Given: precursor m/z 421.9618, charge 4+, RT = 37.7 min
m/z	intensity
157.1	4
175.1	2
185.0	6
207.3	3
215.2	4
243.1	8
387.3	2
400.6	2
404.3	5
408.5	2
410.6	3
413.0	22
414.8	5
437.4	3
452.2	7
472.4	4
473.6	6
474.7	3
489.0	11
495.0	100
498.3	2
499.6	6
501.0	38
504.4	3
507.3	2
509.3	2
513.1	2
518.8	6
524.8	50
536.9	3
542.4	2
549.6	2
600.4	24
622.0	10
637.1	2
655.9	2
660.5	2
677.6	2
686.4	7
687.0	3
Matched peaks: y1 +R = 175.1 | y3 +TH = 413.0 | y8++ = 536.9 | y10++ +GL = 622.0 | y11++ +E = 686.4 | y12+++ +E = 501.0 | y13+++ +A = 524.8 | b2 +LA = 185.0 | y12-H2O+++ = 495.0
Top hit: LAEEGLEKSWETHR
Chance of being right: 99%
Modified residues: none; Mass error: -2.1 ppm; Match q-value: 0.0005; Residues the ladder does not order: G5-L6, E7-E11, T12-H13

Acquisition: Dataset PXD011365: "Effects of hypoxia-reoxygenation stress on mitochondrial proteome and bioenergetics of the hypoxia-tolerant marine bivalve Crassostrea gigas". Sample from Magallana gigas. Enzymatic digestion was performed using trypsin. Precursor fragmentation: CID. The fragment scans are low resolution (about ±0.5 m/z).